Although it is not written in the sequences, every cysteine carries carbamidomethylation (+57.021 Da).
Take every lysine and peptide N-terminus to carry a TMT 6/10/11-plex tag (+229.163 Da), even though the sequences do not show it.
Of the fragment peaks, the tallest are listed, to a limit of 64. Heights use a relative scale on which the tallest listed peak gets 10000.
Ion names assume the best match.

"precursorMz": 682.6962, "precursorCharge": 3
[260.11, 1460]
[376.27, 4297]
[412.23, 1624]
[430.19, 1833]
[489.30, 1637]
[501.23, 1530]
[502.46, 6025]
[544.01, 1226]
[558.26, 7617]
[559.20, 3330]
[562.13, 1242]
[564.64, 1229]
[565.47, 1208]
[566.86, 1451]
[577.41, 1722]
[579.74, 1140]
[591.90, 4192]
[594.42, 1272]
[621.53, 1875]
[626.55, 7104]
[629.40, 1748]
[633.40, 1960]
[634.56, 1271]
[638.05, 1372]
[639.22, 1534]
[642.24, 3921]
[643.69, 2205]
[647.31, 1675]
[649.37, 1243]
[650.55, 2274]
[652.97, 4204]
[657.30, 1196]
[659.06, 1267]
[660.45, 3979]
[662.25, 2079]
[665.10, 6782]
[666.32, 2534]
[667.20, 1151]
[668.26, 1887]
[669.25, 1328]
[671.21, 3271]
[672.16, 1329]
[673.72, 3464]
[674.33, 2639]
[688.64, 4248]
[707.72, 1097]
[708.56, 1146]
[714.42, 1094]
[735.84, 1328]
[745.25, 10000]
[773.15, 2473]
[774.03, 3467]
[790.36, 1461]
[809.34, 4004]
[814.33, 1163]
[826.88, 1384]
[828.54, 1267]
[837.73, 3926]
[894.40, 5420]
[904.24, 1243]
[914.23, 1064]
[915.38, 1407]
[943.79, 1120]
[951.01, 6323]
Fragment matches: 260.11 -> y2 +LQ | 430.19 -> y4 +GL | 501.23 -> y5 +A | 558.26 -> y6 +G | 671.21 -> y7 +L | 790.36 -> b5 | 652.97 -> b10(2+) | 688.64 -> b11(2+) +A | 745.25 -> b12(2+) +L | 809.34 -> b14(2+) +GA | 837.73 -> b15(2+) +G | 894.40 -> b16(2+) +L | 412.23 -> y4-18 | 559.20 -> y6 isotope | 672.16 -> y7 isotope
Peptide candidates:
1. SCTVLNVEGDALGAGLLQ [fairly high, 90%]
Chemical formula: C84[13C]4H149N22[15N]O30S
Monoisotopic mass: 2045.0666 Da
Mass error: +0.1 ppm
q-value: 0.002
Protein: Neutral amino acid transporter B(0) (SLC1A5, Q15758)
Location: 466-483
Taxon: Homo sapiens
Observed mass: 2045.067 Da
Order taken from the database: S1-L5, N6-D10, L17-Q18

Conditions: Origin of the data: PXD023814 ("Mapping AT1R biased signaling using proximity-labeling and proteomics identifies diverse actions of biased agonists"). This sample is of Homo sapiens origin. Conditions of this sample: material: cells (streptavidin-enriched proximity-labeled proteins); genotype: doxycycline-inducible AT1R-APEX overexpression; extract: biotin-streptavidin enrichment; method: TMT multiplexed labeling, Orbitrap. Protease: trypsin. Acquired with CID fragmentation. Fragments were measured at unit resolution, so match them within 0.5 m/z.